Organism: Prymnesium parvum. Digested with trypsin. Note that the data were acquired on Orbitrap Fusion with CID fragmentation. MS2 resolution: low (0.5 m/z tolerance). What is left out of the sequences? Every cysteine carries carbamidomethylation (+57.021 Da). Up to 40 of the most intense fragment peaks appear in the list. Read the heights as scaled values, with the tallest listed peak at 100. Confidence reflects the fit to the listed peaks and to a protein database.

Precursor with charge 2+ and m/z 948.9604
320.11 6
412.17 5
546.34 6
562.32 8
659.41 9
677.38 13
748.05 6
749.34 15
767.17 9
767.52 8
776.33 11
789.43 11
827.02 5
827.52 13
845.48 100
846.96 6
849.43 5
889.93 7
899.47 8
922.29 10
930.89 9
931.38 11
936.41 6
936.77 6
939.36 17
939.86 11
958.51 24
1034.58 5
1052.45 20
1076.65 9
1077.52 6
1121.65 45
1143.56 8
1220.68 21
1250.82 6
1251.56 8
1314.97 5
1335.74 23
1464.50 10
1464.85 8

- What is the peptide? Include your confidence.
  FGDIEDVYLPADKETGK
Certainty: 99%

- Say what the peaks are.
  y8 845.48, y10 1121.65, y9 958.51, y12 or b12 1335.74, y11 or b11 1220.68, b9 1052.45, b8 939.36, y8-H2O 827.52, y6 or b6 677.38, p-H2O^2+ 939.86, y14^2+ 789.43, b7 776.33, y13 1464.50, b5 or y5 562.32, y15^2+ 846.96, b3 320.11, b9-H2O 1034.58

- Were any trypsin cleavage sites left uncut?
  1, C-terminal to K13.

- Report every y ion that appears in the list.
  y8, y9, y10, y13, y14 and y15.